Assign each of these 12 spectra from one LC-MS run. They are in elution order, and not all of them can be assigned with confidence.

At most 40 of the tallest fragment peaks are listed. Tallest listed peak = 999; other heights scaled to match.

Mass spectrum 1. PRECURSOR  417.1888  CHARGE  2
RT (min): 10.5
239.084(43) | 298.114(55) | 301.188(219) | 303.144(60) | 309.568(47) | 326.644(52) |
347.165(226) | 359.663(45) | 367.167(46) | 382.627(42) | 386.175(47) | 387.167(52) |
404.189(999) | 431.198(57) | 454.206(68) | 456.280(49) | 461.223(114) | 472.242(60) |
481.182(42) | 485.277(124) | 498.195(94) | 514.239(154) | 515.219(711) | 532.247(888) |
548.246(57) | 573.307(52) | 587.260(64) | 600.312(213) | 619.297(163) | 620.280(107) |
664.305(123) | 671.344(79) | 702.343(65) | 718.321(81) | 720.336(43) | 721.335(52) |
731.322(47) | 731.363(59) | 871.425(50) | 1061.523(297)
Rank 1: GGWQGGDR with an M+1 precursor
Match confidence: 99%
Backbone bonds with an ion: 4 of 7
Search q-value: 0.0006
Taxon: Caulobacter vibrioides
Precursor neutral mass: 832.363 Da (M+1 peak)
Fragment ions:
347.165 y3
359.663 y6²⁺
386.175 y4-H2O
387.167 y4-NH3
404.189 y4
514.239 y5-H2O
515.219 y5-NH3
532.247 y5
718.321 y6

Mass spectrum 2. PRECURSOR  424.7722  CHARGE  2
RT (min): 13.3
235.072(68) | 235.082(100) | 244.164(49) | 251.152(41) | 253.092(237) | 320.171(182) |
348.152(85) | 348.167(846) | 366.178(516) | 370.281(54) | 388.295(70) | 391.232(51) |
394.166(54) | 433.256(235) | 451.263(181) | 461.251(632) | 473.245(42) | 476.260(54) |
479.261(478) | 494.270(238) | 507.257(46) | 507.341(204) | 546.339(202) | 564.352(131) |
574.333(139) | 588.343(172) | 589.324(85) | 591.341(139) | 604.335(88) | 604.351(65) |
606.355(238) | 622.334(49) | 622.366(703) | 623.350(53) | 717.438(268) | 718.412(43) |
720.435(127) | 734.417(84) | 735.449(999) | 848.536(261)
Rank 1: no peptide assigned
Precursor neutral mass: 847.530 Da

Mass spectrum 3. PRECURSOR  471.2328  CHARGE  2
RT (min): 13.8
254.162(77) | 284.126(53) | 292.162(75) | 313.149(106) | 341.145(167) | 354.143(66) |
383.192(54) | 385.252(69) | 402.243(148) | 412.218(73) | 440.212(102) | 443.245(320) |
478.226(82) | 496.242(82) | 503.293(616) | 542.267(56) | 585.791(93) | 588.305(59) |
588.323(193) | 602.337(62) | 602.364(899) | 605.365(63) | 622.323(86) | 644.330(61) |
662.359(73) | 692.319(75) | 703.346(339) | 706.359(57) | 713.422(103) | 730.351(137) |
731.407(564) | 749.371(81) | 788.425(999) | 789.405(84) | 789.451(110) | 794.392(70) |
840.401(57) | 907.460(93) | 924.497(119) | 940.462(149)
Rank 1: THDAGVWR
Match confidence: 50%
Other contenders: anything else [50%]
Precursor neutral mass: 940.451 Da
Fragment ions:
354.143 b3
443.245 y3-NH3
588.323 y5
703.346 y6
840.401 y7

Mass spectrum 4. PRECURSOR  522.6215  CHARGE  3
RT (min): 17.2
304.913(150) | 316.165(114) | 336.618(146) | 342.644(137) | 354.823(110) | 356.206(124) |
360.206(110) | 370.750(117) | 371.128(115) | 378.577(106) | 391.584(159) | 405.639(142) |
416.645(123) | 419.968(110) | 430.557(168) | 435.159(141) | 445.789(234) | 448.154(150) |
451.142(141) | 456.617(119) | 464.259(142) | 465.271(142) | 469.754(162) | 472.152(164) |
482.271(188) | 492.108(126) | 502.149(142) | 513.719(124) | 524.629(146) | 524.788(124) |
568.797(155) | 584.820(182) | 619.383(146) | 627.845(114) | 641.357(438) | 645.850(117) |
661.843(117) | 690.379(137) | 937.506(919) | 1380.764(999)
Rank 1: GQVLCKPGSITPHTK
Match confidence: 80%
Other contenders: anything else [20%]
Precursor neutral mass: 1564.843 Da
Fragment ions:
316.165 internal-VLC
464.259 y4-H2O
482.271 y4
524.788 y10-NH3²⁺
641.357 y12²⁺
937.506 y9
1380.764 y13

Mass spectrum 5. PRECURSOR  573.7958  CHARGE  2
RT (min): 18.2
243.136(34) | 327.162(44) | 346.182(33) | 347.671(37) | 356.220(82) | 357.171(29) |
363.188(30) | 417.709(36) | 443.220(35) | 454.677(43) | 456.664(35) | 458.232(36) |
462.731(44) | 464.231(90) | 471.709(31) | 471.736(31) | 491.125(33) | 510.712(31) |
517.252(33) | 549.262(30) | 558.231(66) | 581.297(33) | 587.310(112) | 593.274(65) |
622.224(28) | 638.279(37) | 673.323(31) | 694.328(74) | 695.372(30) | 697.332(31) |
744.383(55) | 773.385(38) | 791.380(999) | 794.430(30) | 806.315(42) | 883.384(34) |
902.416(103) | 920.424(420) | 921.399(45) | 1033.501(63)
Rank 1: LIEPTETESK
Match confidence: 99%
Backbone bonds with an ion: 7 of 9
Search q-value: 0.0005
Taxon: Caulobacter vibrioides
Precursor neutral mass: 1145.577 Da
Fragment ions:
243.136 internal-IE
347.671 y6²⁺
356.220 b3
363.188 y3
464.231 y4
517.252 y9²⁺
593.274 y5
694.328 y6
791.380 y7
902.416 y8-H2O
920.424 y8
1033.501 y9

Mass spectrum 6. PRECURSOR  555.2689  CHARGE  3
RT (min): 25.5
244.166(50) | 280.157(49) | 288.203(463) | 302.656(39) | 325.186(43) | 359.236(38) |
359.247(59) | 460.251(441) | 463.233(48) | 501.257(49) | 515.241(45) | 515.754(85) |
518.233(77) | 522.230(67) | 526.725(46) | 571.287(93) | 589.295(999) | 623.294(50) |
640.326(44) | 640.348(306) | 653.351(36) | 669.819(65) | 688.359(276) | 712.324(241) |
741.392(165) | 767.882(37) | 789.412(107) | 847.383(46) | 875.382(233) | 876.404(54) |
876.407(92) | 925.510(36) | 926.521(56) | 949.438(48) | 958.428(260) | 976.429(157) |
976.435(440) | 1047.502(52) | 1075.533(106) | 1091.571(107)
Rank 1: ET[Dehydrated]IDRDYTVEGDLR
Match confidence: 75%
Other contenders: E[Dehydrated]TIDRDYTVEGDLR [10%]; anything else [15%]
The fragments leave the site open.
Precursor neutral mass: 1662.785 Da
Fragment ions for the first candidate:
288.203 y2
460.251 y4
571.287 y5-H2O
589.295 y5
669.819 y11²⁺
688.359 y6
712.324 b6
767.882 y13²⁺
789.412 y7
875.382 b7
958.428 b8-H2O
976.435 b8

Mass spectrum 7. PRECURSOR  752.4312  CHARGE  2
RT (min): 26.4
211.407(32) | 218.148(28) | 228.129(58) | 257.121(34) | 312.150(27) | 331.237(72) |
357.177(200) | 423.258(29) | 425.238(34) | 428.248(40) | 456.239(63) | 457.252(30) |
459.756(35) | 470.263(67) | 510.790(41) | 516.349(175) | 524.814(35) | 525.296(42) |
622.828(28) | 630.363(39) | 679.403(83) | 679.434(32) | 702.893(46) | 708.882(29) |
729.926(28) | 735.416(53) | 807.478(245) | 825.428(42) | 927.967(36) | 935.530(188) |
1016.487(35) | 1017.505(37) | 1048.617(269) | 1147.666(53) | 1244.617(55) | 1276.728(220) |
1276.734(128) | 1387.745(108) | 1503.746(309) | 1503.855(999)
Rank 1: VQEVLQQYK[Carbamidomethyl]ALK
Match confidence: 90%
Backbone bonds with an ion: 10 of 11
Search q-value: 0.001
Taxon: Caulobacter vibrioides
Precursor neutral mass: 1502.848 Da
Fragment ions:
331.237 y3
357.177 b3
428.248 a4
456.239 b4
459.756 y7-NH3²⁺
470.263 internal-QEVL
516.349 y4
524.814 y8²⁺
622.828 b10²⁺
630.363 y10-NH3²⁺
679.403 y5
702.893 y11²⁺
807.478 y6
935.530 y7
1048.617 y8
1147.666 y9
1276.728 y10
1387.745 y11-NH3
1503.855 p

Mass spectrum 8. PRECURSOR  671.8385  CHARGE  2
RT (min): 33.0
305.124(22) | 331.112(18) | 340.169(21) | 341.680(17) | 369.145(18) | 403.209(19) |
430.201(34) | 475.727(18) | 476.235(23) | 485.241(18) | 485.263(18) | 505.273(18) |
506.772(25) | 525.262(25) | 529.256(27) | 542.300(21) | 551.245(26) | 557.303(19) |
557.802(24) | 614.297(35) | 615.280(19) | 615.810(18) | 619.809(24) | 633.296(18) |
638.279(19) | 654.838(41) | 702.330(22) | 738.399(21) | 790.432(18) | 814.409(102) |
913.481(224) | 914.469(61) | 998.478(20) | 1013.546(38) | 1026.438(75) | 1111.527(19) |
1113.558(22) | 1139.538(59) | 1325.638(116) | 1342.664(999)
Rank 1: unknown
Precursor neutral mass: 1341.662 Da

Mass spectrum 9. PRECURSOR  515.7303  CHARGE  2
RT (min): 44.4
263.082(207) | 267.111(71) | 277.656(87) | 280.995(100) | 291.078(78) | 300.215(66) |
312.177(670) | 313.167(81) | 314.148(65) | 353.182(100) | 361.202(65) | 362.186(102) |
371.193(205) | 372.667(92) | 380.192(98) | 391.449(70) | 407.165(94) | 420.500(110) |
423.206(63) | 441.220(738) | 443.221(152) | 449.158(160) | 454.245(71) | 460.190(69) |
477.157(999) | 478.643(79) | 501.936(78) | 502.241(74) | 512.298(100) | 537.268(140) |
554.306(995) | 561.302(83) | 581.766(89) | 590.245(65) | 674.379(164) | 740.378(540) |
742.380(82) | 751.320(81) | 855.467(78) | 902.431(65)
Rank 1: C[Pyro-carbamidomethyl]FWLEHR
Match confidence: 55%
Other contenders: anything else [45%]
Precursor neutral mass: 1029.446 Da
Fragment ions:
263.082 a2
277.656 y4²⁺
291.078 b2
312.177 y2
362.186 y5-NH3²⁺
380.192 internal-LEH
423.206 y3-H2O
441.220 y3
449.158 a3
477.157 b3
537.268 y4-NH3
554.306 y4
590.245 b4
740.378 y5

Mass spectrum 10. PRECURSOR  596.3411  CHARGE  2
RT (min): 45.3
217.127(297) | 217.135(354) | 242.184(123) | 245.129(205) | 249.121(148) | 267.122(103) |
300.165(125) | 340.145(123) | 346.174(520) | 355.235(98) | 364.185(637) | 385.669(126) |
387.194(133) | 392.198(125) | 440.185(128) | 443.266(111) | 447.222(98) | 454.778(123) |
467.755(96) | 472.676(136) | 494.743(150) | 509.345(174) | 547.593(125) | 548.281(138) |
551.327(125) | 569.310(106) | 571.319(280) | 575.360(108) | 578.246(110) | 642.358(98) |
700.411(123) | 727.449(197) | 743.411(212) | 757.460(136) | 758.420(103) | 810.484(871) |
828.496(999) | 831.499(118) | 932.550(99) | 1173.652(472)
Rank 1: LKAPVFATPFT
Match confidence: 80%
Other contenders: anything else [20%]
Precursor neutral mass: 1190.668 Da
Fragment ions:
217.135 internal-PF-CO
242.184 b2
245.129 internal-PF
249.121 y2-H2O
346.174 y3-H2O
364.185 y3
447.222 y4-H2O
509.345 b5
727.449 b7
810.484 b8-H2O
828.496 b8

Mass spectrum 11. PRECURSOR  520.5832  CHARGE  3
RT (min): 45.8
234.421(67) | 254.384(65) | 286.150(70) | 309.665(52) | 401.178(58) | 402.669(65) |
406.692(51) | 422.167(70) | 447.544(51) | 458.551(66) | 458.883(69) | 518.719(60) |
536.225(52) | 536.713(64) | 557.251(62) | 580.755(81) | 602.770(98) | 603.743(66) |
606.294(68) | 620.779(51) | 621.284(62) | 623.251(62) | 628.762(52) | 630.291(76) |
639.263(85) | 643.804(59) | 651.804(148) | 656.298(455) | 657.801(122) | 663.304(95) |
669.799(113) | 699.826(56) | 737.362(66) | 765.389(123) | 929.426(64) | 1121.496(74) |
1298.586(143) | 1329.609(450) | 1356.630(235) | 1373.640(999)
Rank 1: SVAVADTLSFLNER with a calcium ion in place of two protons (+37.947 Da) (unlocalised)
Match confidence: 40%
Other contenders: anything else [60%]
Precursor neutral mass: 1558.728 Da
Fragment ions:
286.150 y2-H2O
401.178 y3-NH3
458.551 y12³⁺
458.883 y12³⁺ M+1
651.804 y11²⁺
765.389 y6
1356.630 y12-NH3
1373.640 y12

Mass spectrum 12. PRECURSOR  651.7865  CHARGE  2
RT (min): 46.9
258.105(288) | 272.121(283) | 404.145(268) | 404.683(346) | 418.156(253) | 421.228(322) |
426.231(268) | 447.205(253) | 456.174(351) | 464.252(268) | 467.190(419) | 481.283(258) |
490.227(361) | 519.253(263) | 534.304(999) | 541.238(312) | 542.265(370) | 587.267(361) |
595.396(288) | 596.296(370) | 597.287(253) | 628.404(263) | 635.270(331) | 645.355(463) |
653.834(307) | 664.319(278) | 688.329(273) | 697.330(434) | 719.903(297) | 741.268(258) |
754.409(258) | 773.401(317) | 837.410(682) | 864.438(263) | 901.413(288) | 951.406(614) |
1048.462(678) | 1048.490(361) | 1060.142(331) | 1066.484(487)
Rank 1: FGFPLTNDSSMS
Match confidence: 80%
Other contenders: anything else [20%]
Precursor neutral mass: 1301.558 Da
Fragment ions:
741.268 y7
951.406 y9
1048.462 b10-H2O
1066.484 b10

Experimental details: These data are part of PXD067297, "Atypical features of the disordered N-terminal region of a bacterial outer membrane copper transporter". The sample derives from Caulobacter vibrioides NA1000. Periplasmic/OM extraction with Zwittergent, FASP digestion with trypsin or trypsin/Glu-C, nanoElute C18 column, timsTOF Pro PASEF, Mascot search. Sample details: strain: NA1000; medium: PYE. The enzyme used for digestion was trypsin. What were the spectra measured on? timsTOF Pro.